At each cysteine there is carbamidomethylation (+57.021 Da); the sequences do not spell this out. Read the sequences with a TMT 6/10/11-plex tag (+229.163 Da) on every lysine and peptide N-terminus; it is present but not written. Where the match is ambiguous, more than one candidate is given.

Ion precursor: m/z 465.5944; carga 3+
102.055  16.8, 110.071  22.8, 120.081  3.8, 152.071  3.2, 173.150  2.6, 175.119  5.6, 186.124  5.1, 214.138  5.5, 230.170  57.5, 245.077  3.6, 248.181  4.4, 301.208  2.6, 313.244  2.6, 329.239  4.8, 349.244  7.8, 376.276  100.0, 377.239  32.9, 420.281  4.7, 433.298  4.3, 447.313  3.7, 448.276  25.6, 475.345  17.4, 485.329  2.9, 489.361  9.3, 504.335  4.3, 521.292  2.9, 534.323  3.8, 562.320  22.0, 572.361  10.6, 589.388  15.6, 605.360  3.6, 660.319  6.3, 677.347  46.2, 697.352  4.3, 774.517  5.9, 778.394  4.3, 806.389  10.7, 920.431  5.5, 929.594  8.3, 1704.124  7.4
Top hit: FANDENVK (secure)
Modified residues: only the fixed ones | Calculated monoisotopic mass: 1393.7607 Da | Mass error: +0.5 ppm | Intensity explained: 77% | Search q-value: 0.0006 | Residues the ladder does not order: none
Fragment ions: y1 = 376.276; y2 = 475.345; y3 = 589.388; b1 = 377.239; b2 = 448.276; b3 = 562.320; b4 = 677.347; b5 = 806.389; b6 = 920.431; y3-NH3 = 572.361; b4-NH3 = 660.319; a1 = 349.244; a2 = 420.281; a3 = 534.323; a5 = 778.394; int(DE) = 245.077; imm E = 102.055; imm F = 120.081; tag ion = 230.170

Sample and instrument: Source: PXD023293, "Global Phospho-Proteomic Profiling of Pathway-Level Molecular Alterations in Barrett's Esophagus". Sample species: Homo sapiens. Sample details: material: esophageal biopsy; multiplexed: Barrett's esophagus, paired adjacent normal and non-Barrett's control biopsies. Proteolysis: trypsin. Instrument | Q Exactive HF-X. Processing: isotope clusters collapsed and converted to charge 1; other peaks left as measured.